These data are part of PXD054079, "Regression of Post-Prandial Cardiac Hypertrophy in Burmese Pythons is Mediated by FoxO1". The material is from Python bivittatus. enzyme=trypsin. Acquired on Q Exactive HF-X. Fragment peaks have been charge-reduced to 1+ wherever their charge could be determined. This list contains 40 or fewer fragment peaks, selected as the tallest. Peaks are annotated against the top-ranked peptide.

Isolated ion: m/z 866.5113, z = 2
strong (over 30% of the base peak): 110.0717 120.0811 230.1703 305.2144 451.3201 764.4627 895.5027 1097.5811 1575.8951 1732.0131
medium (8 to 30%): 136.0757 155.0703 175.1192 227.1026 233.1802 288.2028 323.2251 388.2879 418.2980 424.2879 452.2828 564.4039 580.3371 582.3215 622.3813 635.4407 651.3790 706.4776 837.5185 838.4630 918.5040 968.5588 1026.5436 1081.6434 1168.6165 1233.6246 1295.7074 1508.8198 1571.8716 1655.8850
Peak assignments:
ion	m/z
p	1732.0131
y1	451.3201
immonium F	120.0811
b5	895.5027
b4	764.4627
tag ion	305.2144
b7	1097.5811
b6	1026.5436
b1	452.2828
b8	1168.6165
b3	651.3790
y3	635.4407
y2	564.4039
y6	968.5588
y4	706.4776
b2	580.3371
y5	837.5185
y7	1081.6434
a1	424.2879
Sequence: (+304.21)-FQALMMAALK(+304.21)
Match confidence: 99%
Calculated mass: 1731.0073 Da; Precursor mass error: +0.5 ppm; Intensity explained: 59%; Backbone bonds with an ion: 9 of 9; Protein: Inosine-uridine preferring nucleoside hydrolase-like (LOC103060619, A0A9F2KWV5); Residues: 300-309; Organism: Python bivittatus; Order taken from the database: none